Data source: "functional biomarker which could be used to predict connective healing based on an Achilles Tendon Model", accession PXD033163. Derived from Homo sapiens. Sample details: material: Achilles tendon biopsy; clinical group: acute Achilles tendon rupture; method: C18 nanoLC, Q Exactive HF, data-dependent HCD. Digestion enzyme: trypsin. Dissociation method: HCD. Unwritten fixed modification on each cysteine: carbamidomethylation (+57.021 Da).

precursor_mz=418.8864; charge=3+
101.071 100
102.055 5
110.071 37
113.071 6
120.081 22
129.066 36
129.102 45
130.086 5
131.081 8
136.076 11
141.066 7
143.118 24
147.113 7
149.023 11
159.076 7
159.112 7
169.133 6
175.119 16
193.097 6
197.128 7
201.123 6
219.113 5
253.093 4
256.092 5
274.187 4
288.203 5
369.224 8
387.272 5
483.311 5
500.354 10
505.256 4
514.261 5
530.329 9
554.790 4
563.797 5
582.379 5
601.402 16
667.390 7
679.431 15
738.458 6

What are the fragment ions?
274.187 (y2), 387.272 (y3), 500.354 (y4), 601.402 (y5), 738.458 (y6), 563.797 (y10^2), 129.066 (b2), 554.790 (y10-18^2), 101.071 (a2), 131.081 (int. GT-28), 141.066 (int. GT-18), 159.076 (int. GT), 253.093 (int. DH), 110.071 (Imm-H)

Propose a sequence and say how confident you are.
GAGTDDHTLIRV
Confidence in the match: secure, 99%

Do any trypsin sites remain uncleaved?
1, after R11.

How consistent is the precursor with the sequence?
By calculation the m/z is 418.8861, which means an error of +0.8 ppm.

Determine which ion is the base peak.
The peak at m/z 101.071 is a2: the first 2 residues (GA), charge 1+, minus CO.